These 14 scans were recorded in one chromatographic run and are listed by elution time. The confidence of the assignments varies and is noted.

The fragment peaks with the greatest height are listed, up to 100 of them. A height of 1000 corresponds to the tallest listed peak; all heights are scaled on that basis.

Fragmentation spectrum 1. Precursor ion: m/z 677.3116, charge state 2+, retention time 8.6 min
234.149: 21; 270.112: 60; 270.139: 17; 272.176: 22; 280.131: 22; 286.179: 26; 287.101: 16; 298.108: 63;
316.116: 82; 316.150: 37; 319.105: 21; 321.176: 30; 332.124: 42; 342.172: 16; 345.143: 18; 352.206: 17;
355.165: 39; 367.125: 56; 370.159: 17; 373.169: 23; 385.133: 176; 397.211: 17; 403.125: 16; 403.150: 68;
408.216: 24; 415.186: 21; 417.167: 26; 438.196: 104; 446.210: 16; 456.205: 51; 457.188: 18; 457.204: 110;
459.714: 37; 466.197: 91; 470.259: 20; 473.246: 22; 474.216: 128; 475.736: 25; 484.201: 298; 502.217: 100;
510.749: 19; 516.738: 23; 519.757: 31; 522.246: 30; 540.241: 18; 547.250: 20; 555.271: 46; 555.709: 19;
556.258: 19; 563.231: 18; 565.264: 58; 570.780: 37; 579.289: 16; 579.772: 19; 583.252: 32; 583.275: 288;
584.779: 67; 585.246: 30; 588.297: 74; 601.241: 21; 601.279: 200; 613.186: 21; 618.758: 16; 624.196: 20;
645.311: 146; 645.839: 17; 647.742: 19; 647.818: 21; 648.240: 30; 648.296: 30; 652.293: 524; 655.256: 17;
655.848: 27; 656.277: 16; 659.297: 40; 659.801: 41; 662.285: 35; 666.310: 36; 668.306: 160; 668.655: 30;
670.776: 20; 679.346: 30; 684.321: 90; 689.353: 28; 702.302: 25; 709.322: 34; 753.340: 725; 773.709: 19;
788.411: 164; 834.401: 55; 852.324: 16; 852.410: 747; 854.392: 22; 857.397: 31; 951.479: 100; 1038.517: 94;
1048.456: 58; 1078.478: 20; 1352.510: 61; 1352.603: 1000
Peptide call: EGESVVTPM[+15.9949]SSSK
Probability: 0.99
Modifications: oxidation on M9
Bond coverage: 8 of 12
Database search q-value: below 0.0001
Source protein: Type II secretion system protein (Amuc_1584, B2ULL7)
Residues: 334-346
Ions assigned: y_2 at 234.149, b_3-H2O at 298.108, b_3 at 316.116, internal ESV at 316.150, y_3 at 321.176, internal PM[+15.9949]S at 332.124, internal GESV at 373.169, b_4-H2O at 385.133, b_4 at 403.150, y_4 at 408.216, a_5 at 474.216, b_5-H2O at 484.201, b_5 at 502.217, y_10-H2O 2+ at 510.749, y_10 2+ at 519.757, b_6-H2O at 583.275, y_6-CH4SO at 588.297, b_6 at 601.279, precursor-CH4SO 2+ at 645.311, y_6 at 652.293, precursor-H2O 2+ at 668.306, b_7-H2O at 684.321, y_7 at 753.340, y_8-CH4SO at 788.411, y_8-H2O at 834.401, y_8 at 852.410, y_9 at 951.479, y_10 at 1038.517

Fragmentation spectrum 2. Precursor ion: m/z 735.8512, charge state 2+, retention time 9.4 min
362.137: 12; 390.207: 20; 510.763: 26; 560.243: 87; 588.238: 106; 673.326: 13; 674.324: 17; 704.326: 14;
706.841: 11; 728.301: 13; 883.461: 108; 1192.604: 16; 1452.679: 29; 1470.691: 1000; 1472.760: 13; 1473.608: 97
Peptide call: YDTAHPLPADSQR
Probability: 0.90
Modifications: none
Bond coverage: 5 of 12
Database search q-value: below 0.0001
Source protein: Aldo/keto reductase (Amuc_1807, B2UN14)
Residues: 209-221
Ions assigned: b_3-H2O at 362.137, y_3 at 390.207, y_9 2+ at 510.763, a_5 at 560.243, b_5 at 588.238, y_6 at 673.326, y_8 at 883.461, y_11 at 1192.604, precursor at 1470.691

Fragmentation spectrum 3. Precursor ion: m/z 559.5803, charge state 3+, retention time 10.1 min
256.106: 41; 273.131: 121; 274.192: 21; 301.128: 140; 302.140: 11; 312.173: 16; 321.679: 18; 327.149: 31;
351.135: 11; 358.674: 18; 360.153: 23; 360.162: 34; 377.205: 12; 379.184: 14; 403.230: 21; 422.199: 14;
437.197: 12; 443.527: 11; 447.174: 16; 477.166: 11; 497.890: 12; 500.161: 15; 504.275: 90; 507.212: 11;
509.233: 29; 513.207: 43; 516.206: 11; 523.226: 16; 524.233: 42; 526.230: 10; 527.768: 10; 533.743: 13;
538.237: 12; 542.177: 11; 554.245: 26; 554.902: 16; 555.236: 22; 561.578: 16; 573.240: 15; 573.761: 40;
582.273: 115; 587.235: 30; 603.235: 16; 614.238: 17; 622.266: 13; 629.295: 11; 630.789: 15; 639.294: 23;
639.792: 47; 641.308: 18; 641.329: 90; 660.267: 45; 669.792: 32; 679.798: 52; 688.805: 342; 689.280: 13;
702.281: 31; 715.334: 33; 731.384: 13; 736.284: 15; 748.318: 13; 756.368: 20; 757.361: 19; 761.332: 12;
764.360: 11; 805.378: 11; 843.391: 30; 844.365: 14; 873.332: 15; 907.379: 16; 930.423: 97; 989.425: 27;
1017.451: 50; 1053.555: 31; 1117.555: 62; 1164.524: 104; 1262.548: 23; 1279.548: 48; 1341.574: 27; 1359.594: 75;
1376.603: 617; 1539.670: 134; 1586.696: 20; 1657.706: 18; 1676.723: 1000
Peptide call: HYPDFSSSDHTEVR
Probability: 0.99
Modifications: none
Bond coverage: 12 of 13
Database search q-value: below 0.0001
Source protein: Sulfatase-modifying factor enzyme-like domain-containing protein (Amuc_1788, B2UMQ0)
Residues: 283-296
Ions assigned: a_2 at 273.131, b_2 at 301.128, internal PDF at 360.153, y_3 at 403.230, y_7 2+ at 422.199, y_4 at 504.275, y_9 2+ at 509.233, b_4 at 513.207, y_10-H2O 2+ at 573.761, b_10 2+ at 587.235, y_5 at 641.329, b_5 at 660.267, y_12-H2O 2+ at 679.798, y_12 2+ at 688.805, b_12 2+ at 702.281, y_6 at 756.368, y_13-H2O 2+ at 761.332, y_7 at 843.391, y_8 at 930.423, y_9 at 1017.451, y_10 at 1164.524, y_11 at 1279.548, y_12-NH3 at 1359.594, y_12 at 1376.603, y_13 at 1539.670, precursor at 1676.723

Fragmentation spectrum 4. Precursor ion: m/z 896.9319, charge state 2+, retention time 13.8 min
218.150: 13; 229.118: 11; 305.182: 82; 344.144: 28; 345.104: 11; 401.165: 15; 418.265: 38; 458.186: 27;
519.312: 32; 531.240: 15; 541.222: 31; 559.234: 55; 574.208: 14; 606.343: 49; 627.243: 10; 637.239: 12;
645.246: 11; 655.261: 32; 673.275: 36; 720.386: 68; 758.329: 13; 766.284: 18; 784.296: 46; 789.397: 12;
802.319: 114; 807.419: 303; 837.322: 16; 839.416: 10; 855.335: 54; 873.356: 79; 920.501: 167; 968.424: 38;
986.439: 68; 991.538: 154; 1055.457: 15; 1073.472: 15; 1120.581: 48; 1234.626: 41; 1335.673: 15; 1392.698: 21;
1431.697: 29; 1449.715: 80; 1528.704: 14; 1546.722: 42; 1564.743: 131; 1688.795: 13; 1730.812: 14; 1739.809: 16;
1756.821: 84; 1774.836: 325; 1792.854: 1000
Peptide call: DLDGGTNEALSNSTLSAK
Probability: 0.99
Modifications: none
Bond coverage: 16 of 17
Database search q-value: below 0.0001
Source protein: Uncharacterized protein (Amuc_1412, B2UKW2)
Residues: 97-114
Ions assigned: y_2 at 218.150, b_2 at 229.118, y_3 at 305.182, b_3 at 344.144, b_4 at 401.165, y_4 at 418.265, b_5 at 458.186, y_5 at 519.312, a_6 at 531.240, b_6-H2O at 541.222, b_6 at 559.234, y_6 at 606.343, b_7-H2O at 655.261, b_7 at 673.275, y_7 at 720.386, b_8 at 802.319, y_8 at 807.419, y_17 2+ at 839.416, b_9 at 873.356, y_9 at 920.501, b_10-H2O at 968.424, b_10 at 986.439, y_10 at 991.538, b_11-H2O at 1055.457, b_11 at 1073.472, y_11 at 1120.581, y_12 at 1234.626, y_13 at 1335.673, y_14 at 1392.698, y_15-H2O at 1431.697, y_15 at 1449.715, y_16-H2O at 1546.722, y_16 at 1564.743, precursor at 1792.854

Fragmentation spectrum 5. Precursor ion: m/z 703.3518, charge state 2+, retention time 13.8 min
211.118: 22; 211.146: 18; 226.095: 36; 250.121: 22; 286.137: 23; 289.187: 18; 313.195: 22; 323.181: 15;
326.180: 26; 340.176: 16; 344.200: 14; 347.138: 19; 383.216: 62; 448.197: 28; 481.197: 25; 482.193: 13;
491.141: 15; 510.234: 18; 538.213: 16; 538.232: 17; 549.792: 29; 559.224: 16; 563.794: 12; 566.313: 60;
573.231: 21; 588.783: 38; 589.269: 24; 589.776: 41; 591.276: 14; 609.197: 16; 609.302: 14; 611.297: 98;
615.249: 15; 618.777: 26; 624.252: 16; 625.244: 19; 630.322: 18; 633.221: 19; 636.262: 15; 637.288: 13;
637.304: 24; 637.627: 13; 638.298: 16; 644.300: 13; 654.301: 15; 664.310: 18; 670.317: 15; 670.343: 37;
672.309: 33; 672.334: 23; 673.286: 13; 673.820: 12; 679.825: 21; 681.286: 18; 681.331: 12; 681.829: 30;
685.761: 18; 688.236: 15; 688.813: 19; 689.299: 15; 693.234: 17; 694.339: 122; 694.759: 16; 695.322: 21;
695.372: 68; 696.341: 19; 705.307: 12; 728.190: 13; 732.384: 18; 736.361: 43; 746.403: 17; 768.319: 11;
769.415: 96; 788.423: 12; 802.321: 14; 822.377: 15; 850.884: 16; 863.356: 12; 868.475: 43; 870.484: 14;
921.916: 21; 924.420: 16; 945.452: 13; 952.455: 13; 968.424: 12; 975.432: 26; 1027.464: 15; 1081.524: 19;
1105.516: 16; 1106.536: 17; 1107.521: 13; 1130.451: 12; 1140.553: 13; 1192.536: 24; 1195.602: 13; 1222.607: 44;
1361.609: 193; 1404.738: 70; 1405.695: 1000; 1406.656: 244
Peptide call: GDLDHVVGMVHAR
Probability: 0.90
Modifications: none
Bond coverage: 6 of 12
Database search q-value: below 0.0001
Source protein: HlyC/CorC family transporter (Amuc_0380, B2UNA7)
Residues: 257-269
Ions assigned: b_3 at 286.137, y_3 at 383.216, b_5 at 538.232, b_6 at 637.288, y_6 at 670.343, precursor-H2O 2+ at 694.339, b_7 at 736.361, y_7 at 769.415, y_8 at 868.475, b_9 at 924.420, precursor at 1405.695

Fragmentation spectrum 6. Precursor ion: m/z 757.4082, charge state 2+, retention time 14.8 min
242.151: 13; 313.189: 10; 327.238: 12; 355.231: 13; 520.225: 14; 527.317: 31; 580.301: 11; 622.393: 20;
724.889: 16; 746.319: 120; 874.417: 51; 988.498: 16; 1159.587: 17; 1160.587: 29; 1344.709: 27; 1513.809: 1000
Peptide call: GLAIATLKPEC[+57.0215]GGAR
Probability: 0.70
Runners-up: GLALATLKPEC[+57.0215]GGAR [0.20]
These differ only by I and L, which have the same mass.
Ions assigned (first sequence): b_3 at 242.151, a_4 at 327.238, b_4 at 355.231, y_5 at 520.225, b_6 at 527.317, y_11 2+ at 580.301, b_7-H2O at 622.393, y_7 at 746.319, y_8 at 874.417, y_11 at 1159.587, precursor at 1513.809

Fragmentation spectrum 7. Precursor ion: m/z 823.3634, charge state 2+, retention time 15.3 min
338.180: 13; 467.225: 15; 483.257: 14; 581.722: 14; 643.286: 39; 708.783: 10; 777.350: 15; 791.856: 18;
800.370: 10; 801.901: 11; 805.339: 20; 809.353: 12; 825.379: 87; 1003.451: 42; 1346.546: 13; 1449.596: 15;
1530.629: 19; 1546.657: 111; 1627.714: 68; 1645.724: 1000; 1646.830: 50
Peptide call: VPTANC[+57.0215]PEFYEYR
Probability: 0.99
Modifications: carbamidomethylation on C6
Bond coverage: 7 of 12
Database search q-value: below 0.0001
Source protein: HNH Cas9-type domain-containing protein (Amuc_2010, B2UP49)
Residues: 305-317
Ions assigned: y_2 at 338.180, y_3 at 467.225, b_5 at 483.257, b_6 at 643.286, y_5 at 777.350, y_7 at 1003.451, y_11 at 1449.596, y_12 at 1546.657, precursor at 1645.724

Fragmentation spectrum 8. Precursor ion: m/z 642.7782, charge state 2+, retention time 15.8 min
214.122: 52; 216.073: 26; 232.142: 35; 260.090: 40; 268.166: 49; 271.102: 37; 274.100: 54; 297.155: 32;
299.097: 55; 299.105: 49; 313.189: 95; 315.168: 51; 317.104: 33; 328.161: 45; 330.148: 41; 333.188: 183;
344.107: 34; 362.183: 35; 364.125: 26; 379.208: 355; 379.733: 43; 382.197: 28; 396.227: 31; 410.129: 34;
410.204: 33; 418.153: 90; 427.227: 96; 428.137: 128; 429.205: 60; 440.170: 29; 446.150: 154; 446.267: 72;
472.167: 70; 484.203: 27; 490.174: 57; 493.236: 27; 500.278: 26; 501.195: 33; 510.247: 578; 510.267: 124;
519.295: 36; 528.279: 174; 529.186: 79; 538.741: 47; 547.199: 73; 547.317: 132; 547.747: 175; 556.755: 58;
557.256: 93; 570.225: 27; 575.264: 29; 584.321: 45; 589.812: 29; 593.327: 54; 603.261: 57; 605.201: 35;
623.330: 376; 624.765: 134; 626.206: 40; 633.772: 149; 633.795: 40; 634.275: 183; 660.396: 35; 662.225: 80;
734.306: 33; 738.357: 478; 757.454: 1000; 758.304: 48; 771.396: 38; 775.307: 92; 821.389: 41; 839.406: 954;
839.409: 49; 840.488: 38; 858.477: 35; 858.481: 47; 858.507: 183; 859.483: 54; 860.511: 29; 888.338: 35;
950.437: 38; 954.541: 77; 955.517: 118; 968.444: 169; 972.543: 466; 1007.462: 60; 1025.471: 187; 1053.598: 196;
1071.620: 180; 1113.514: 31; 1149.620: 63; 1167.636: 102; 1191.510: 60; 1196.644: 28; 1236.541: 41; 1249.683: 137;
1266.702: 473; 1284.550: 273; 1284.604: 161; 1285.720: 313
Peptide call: GDSGETDLMFGR
Probability: 0.99
Modifications: none
Bond coverage: 9 of 11
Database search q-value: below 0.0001
Source protein: Corrinoid adenosyltransferase (Amuc_0913, B2UQL0)
Residues: 8-19
Ions assigned: y_2 at 232.142, b_3 at 260.090, internal SGE at 274.100, b_4-H2O at 299.097, b_4 at 317.104, y_3-NH3 at 362.183, y_3 at 379.208, a_5 at 418.153, b_5-H2O at 428.137, b_5 at 446.150, y_4 at 510.247, b_6-H2O at 529.186, b_6 at 547.199, y_10-H2O 2+ at 547.747, y_10 2+ at 556.755, y_5 at 623.330, precursor-H2O 2+ at 633.772, precursor-H2O 2+ iso1 at 634.275, b_7 at 662.225, y_6 at 738.357, b_8 at 775.307, y_7-H2O at 821.389, y_7 at 839.409, b_9-H2O at 888.338, y_8-H2O at 950.437, y_8 at 968.444, y_9-H2O at 1007.462, y_9 at 1025.471, precursor at 1284.550
Likely also present: VNVNTPITITGR (2+), giving y_3 at 333.188, b_4 at 427.227, b_5 at 528.279, y_5 at 547.317, y_7 at 757.454, y_8 at 858.507, y_9 at 972.543, b_10 at 1053.598, y_10 at 1071.620

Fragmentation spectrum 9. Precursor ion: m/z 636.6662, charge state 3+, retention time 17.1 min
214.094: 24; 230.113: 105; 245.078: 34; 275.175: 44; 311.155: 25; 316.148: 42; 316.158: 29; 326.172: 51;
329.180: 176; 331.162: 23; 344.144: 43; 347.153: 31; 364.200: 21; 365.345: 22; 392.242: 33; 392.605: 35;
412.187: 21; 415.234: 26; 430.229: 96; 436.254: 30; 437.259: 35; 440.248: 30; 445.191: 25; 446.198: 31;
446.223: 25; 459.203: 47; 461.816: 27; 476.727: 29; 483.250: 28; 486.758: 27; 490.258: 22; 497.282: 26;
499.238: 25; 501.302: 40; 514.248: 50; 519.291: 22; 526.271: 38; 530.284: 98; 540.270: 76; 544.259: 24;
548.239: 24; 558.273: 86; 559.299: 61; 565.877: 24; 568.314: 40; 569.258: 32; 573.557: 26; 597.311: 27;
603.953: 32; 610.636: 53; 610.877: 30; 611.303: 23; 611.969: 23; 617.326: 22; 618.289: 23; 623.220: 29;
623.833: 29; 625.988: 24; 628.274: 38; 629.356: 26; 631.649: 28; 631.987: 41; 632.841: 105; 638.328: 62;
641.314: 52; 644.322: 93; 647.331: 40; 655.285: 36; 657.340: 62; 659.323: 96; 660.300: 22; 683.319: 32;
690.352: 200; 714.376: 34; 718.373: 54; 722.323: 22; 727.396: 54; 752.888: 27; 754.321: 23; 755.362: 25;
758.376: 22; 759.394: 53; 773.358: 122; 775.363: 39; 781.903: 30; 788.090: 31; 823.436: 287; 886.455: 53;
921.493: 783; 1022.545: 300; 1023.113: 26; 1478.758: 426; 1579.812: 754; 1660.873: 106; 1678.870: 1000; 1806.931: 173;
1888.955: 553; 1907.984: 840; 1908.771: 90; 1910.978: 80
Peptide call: TQVTVDEITPPHALMAGK
Probability: 0.99
Modifications: none
Bond coverage: 12 of 17
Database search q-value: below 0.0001
Source protein: Uncharacterized protein (Amuc_1127, B2UR68)
Residues: 85-102
Ions assigned: b_2 at 230.113, internal DE at 245.078, y_3 at 275.175, internal TVD at 316.148, b_3 at 329.180, internal VDE at 344.144, y_7 2+ at 364.200, b_4 at 430.229, internal TVDE at 445.191, y_5 at 519.291, y_11 2+ at 568.314, y_12-H2O 2+ at 623.833, y_12 2+ at 632.841, b_6 at 644.322, internal PPHALM at 647.331, y_13 2+ at 690.352, y_7 at 727.396, b_7-H2O at 755.362, b_7 at 773.358, y_15-NH3 2+ at 781.903, b_8 at 886.455, y_9 at 921.493, y_10 at 1022.545, y_14 at 1478.758, y_15 at 1579.812, y_16-H2O at 1660.873, y_16 at 1678.870, y_17 at 1806.931, precursor at 1907.984

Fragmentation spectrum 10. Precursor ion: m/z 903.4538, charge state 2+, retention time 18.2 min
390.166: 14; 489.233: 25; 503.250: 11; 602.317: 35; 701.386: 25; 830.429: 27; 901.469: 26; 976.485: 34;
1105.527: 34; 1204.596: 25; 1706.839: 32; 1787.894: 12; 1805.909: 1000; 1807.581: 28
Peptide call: VPYEIVEAPNGDAYIR
Probability: 0.90
Modifications: none
Bond coverage: 6 of 15
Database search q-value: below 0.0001
Source protein: Chaperone protein DnaK (dnaK, B2UKV6)
Residues: 87-102
Ions assigned: b_4 at 489.233, b_5 at 602.317, b_6 at 701.386, b_7 at 830.429, b_8 at 901.469, y_9 at 976.485, y_10 at 1105.527, y_11 at 1204.596, y_15 at 1706.839, precursor at 1805.909

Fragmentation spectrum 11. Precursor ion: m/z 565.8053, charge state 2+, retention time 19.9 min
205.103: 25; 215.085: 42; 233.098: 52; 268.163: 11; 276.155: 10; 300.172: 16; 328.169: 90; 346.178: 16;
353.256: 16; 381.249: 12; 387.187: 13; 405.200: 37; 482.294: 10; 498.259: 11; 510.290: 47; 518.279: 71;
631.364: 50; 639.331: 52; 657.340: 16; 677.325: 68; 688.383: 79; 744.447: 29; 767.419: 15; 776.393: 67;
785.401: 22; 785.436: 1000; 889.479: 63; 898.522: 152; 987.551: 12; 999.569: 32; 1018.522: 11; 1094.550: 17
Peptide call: MTIPGILEEK
Probability: 0.90
Modifications: none
Bond coverage: 8 of 9
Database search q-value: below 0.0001
Source protein: Arginine--tRNA ligase (argS, B2UPU8)
Residues: 1-10
Ions assigned: a_2 at 205.103, b_2-H2O at 215.085, b_2 at 233.098, internal IPG at 268.163, y_2 at 276.155, b_3-H2O at 328.169, b_3 at 346.178, internal IPGI at 381.249, y_3-H2O at 387.187, y_3 at 405.200, internal PGILE at 510.290, y_4 at 518.279, y_5 at 631.364, internal PGILEE at 639.331, y_6 at 688.383, y_7-H2O at 767.419, y_7 at 785.436, y_8 at 898.522, y_9 at 999.569

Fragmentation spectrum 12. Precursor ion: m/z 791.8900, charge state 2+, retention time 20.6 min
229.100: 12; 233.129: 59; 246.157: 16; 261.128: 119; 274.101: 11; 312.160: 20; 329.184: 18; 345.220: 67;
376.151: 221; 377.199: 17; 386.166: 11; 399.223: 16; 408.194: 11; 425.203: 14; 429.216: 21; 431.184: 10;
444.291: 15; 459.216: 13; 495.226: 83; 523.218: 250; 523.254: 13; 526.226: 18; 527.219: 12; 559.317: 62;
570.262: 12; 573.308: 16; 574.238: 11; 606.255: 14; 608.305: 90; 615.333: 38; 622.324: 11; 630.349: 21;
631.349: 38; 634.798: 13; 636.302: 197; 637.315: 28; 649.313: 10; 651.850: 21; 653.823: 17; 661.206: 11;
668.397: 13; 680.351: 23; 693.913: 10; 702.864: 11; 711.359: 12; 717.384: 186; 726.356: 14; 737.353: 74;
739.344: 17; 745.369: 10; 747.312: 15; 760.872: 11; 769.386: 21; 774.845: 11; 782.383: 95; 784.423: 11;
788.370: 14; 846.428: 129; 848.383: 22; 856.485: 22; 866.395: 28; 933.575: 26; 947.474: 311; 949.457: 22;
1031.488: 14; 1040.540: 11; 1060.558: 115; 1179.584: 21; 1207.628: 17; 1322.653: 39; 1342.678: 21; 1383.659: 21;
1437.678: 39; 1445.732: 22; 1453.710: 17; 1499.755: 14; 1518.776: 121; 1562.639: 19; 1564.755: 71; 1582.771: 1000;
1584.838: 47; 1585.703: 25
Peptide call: M[+15.9949]IDFLTESADVVAR
Probability: 0.99
Modifications: oxidation on M1
Bond coverage: 11 of 13
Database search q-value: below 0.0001
Source protein: Adenylosuccinate synthetase (purA, B2UPQ6)
Residues: 18-31
Ions assigned: a_2 at 233.129, y_2 at 246.157, b_2 at 261.128, internal SAD at 274.101, y_3 at 345.220, b_3 at 376.151, y_4 at 444.291, a_4 at 495.226, b_4 at 523.218, y_5 at 559.317, a_5 at 608.305, y_6 at 630.349, b_5 at 636.302, y_7 at 717.384, b_6 at 737.353, y_8 at 846.428, b_7-H2O at 848.383, b_7 at 866.395, y_9 at 947.474, y_10 at 1060.558, y_11 at 1207.628, y_12 at 1322.653, precursor at 1582.771

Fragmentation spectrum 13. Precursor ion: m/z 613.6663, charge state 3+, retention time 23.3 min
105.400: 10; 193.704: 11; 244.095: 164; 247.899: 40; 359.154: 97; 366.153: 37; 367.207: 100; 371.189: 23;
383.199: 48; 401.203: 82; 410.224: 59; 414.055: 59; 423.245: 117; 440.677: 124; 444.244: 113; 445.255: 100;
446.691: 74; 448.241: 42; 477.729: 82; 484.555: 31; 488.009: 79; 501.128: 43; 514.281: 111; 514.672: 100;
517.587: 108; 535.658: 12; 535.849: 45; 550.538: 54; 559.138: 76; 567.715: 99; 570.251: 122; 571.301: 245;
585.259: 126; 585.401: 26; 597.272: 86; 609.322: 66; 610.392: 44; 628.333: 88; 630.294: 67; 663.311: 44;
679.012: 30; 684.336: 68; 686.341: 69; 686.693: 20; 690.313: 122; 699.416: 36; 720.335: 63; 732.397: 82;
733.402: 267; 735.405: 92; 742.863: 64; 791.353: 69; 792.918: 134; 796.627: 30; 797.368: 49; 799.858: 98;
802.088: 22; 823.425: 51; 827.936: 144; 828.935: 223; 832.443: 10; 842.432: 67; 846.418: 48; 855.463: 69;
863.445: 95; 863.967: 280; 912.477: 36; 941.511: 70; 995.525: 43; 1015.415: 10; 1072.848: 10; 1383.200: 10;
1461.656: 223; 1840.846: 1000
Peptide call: LAADTLIFNFPLNHPR
Probability: 0.90
Modifications: none
Bond coverage: 5 of 15
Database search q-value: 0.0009
Source protein: Uncharacterized protein (Amuc_0940, B2UQN7)
Residues: 39-54
Ions assigned: y_6 2+ at 367.207, b_4 at 371.189, y_9 2+ at 571.301, y_6 at 733.402, y_14 2+ at 827.936, y_15 2+ at 863.445, b_9-H2O at 941.511

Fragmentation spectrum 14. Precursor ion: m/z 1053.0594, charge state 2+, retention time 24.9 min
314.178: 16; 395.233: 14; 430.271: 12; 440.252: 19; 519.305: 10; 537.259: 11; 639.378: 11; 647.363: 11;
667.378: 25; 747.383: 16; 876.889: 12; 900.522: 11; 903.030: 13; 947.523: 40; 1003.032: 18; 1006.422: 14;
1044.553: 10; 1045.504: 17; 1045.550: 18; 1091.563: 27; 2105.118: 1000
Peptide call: TPAVANLFVTGSSLTESVVGR
Probability: 0.90
Modifications: none
Bond coverage: 5 of 20
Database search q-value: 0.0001
Source protein: Disulfide bond chaperones of the HSP33 family-like protein (Amuc_1025, B2UQW6)
Residues: 83-103
Ions assigned: y_3-NH3 at 314.178, y_4 at 430.271, b_5 at 440.252, b_6-NH3 at 537.259, b_7 at 667.378, y_9 at 947.523, precursor-NH3 2+ at 1044.553, y_11 at 1091.563, precursor at 2105.118

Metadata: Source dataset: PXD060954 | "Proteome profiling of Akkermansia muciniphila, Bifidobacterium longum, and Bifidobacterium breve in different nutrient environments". Source species: Akkermansia muciniphila ATCC BAA-835. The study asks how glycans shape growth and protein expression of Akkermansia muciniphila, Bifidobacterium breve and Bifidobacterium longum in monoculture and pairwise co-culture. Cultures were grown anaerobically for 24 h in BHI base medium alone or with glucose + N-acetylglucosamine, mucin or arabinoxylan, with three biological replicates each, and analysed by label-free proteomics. Sample details: strain: ATCC BAA-835; treatment: monoculture; medium: BHI base medium; material: cell pellet; time: 24 h. The digestion used trypsin. The instrument used was timsTOF Pro.